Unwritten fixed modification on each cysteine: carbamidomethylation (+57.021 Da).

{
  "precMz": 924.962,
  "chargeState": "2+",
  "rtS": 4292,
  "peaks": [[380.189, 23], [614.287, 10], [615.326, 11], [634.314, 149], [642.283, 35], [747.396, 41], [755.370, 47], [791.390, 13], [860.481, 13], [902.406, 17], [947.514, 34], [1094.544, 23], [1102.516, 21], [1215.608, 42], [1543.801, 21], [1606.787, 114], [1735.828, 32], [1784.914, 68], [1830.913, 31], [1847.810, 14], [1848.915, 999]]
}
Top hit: IEHDFLM(ox)SLLPSSSTR
Confidence: 99%
Calculated mass: 1847.9087 Da; Precursor neutral mass: 1847.909 Da; Order not fixed by the main ion series: D4-F5, P11-R16
Peak labels:
* 380.189 = b(3)
* 614.287 = a(5)
* 634.314 = y(6)
* 642.283 = b(5)
* 747.396 = y(7)
* 755.370 = b(6)
* 860.481 = y(8)
* 902.406 = b(7)
* 947.514 = y(9)
* 1094.544 = y(10)
* 1102.516 = b(9)
* 1215.608 = b(10)
* 1606.787 = y(14)
* 1735.828 = y(15)
* 1848.915 = prec

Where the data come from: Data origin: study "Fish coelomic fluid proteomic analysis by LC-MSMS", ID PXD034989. The peptides come from proteins digested with trypsin. The instrument in this experiment was timsTOF Pro.